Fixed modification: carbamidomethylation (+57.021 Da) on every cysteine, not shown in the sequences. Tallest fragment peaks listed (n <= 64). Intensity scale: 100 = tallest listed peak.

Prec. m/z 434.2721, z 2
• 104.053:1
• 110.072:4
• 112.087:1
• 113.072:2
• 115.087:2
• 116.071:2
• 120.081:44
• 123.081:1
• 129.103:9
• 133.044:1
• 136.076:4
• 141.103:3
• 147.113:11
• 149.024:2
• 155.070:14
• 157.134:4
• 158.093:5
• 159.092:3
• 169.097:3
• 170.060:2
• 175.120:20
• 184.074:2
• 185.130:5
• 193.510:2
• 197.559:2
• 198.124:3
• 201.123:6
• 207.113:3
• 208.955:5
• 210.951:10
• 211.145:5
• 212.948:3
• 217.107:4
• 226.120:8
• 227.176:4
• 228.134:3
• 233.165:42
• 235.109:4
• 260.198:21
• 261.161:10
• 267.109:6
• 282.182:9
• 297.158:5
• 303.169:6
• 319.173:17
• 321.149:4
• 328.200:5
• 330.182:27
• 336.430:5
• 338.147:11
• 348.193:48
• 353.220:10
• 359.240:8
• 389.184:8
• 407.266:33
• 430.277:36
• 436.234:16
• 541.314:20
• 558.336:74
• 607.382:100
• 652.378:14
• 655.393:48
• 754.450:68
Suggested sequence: LFSLFLK (fair); FLSLFLK (speculative)
More than one sequence is compatible with the scan.
Matched peaks under the best match: y5 = 607.382, y6 = 754.450, b3 = 348.193, Imm-F = 120.081, a2 = 233.165, y3 = 407.266, b3-H2O = 330.182, y2 = 260.198, y1 = 147.113, b2 = 261.161, y1-H2O = 129.103, int(SL) = 201.123, int(FS) = 235.109, int(FS-CO) = 207.113

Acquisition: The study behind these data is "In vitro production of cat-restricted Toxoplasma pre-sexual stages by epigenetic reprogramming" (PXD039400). Species listed for the study: Homo sapiens and Toxoplasma gondii RH. Sample details: strain: RH AP2XII-1 mAID / AP2XI-2 mAID; material: infected human foreskin fibroblast cells; genotype: AP2XII-1 and AP2XI-2 conditional double knockdown (auxin-inducible degron); treatment: indole-3-acetic acid (AP2 depletion); time: 48 h; medium: DMEM with 10% fetal bovine serum. For digestion, trypsin was used. Instrument used: Q Exactive HF.